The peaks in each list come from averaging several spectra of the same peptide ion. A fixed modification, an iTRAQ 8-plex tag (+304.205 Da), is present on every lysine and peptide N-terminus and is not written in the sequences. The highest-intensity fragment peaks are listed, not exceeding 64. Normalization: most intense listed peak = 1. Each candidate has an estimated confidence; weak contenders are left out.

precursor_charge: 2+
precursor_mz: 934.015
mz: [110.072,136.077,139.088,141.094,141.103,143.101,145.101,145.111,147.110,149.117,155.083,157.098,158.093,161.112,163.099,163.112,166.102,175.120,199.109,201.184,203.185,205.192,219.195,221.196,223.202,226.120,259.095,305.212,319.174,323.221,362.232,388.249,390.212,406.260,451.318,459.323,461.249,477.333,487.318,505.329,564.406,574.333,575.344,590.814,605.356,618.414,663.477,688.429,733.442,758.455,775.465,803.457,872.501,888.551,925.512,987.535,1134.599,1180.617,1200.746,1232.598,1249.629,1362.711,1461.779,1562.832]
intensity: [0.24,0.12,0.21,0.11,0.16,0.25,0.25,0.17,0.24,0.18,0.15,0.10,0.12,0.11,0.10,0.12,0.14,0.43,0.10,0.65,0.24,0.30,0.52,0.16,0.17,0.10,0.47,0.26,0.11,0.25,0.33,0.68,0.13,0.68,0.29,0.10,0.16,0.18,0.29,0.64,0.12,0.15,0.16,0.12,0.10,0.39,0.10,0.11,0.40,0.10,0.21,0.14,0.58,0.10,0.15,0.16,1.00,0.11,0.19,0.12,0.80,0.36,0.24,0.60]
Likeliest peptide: TVIN[Deamidated]FDNAIIAAGSR, probability 99%
PTMs: deamidation on N4
Elemental formula: C75[13C]7H135N22[15N]O26
Taxon: Escherichia coli
Fragment ions: y1 175.12, y3 319.17, y4 390.21, y5 461.25, y6 574.33, y8 758.46, y9 872.50, y10 987.54, y11 1134.60, y12 1249.63, y13 1362.71, y14 1461.78, b1 406.26, b2 505.33, b3 618.41, b4 733.44, b8 1180.62, y1-NH3 158.09, y12-NH3 1232.60, b2-H2O 487.32, a2 477.33, p-NH3++ 925.51, whole tag 305.21

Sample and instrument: The biological material was derived from Escherichia coli. The method of fragmentation was HCD.